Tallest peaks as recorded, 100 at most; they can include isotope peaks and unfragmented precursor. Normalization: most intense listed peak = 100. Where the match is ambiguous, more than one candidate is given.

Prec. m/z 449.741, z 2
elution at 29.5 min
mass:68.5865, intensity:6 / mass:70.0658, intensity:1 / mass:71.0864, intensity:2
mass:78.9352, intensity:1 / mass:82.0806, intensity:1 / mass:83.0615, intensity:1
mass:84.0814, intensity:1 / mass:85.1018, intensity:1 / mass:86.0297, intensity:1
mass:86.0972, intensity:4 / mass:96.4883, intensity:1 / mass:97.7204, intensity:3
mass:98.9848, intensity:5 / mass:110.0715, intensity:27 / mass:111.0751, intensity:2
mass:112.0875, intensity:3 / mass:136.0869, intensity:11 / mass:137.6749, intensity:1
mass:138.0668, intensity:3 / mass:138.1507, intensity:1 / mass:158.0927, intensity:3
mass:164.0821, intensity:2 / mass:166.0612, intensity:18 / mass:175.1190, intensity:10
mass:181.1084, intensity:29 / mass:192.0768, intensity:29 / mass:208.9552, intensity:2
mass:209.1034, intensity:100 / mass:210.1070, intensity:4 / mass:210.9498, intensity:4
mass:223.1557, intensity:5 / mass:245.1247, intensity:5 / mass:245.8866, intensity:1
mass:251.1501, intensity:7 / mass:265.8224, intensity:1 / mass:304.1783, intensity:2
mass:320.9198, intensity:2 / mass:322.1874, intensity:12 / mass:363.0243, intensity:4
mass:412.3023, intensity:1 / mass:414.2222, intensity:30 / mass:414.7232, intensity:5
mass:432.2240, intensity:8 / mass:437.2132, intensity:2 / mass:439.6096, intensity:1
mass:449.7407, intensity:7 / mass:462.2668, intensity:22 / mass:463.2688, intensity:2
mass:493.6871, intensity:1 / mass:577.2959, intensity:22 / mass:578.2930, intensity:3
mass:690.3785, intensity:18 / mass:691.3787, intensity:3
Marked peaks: 209.1034 is b2+ | 414.2222 is y7++ | 181.1084 is a2+ | 110.0715 is imm H | 462.2668 is y4+ | 577.2959 is y5+ | 690.3785 is y6+ | 322.1874 is b3+ | 175.1190 is y1+ | 251.1501 is internal-HL | 449.7407 is precursor++ | 223.1557 is internal-HL-CO | 414.7232 is y7++ iso1 | 245.1247 is y2-NH3+ | 210.1070 is b2+ iso1 | 86.0972 is imm L/I | 158.0927 is y1-NH3+ | 112.0875 is imm R-NH3 | 691.3787 is y6+ iso1 | 463.2688 is y4+ iso1 | 304.1783 is b3-H2O+ | 111.0751 is imm H iso1 | 437.2132 is b4+
Sequences that fit: {"AHLDSLSR": "99%"}
Mods: none
Intensity explained: 73%
Backbone bonds with an ion: 5 of 7
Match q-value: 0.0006
Measured neutral mass: 897.467 Da

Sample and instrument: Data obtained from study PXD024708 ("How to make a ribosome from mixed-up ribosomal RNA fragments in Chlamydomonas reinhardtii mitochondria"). This sample is of Chlamydomonas reinhardtii origin. Peptides were generated by digestion with trypsin. What were the spectra measured on? Q Exactive.